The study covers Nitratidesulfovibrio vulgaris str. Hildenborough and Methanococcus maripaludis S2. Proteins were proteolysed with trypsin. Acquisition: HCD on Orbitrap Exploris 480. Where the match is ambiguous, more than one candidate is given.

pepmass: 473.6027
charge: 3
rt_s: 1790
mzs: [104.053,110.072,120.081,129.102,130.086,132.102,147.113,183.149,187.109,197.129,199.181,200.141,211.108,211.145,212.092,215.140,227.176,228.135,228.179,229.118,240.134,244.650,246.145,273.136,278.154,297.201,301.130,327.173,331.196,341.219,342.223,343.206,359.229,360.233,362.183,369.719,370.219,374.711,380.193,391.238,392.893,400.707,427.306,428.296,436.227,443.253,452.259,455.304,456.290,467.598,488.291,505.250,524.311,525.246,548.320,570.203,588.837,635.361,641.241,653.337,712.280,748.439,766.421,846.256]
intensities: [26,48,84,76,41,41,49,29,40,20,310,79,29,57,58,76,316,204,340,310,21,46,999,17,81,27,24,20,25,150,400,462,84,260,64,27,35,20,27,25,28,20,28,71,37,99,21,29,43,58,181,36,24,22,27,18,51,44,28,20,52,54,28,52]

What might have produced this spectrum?
EIHYKLFPLMK
P(correct): 0.99
Could also be: none

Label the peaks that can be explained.
imm M = 104.053 | imm H = 110.072 | imm F = 120.081 | y(1)-H2O = 129.102 | y(1)-NH3 = 130.086 | y(1) = 147.113 | a(2) = 215.140 | y(4)++ = 244.650 | y(2) = 278.154 | b(5)-H2O++ = 327.173 | b(3)-H2O = 362.183 | b(3) = 380.193 | y(3) = 391.238 | y(9)+++ = 392.893 | precursor-H2O+++ = 467.598 | y(4) = 488.291 | b(4)-H2O = 525.246 | y(9)++ = 588.837 | y(5) = 635.361 | b(5)-H2O = 653.337 | y(6) = 748.439 | b(6)-H2O = 766.421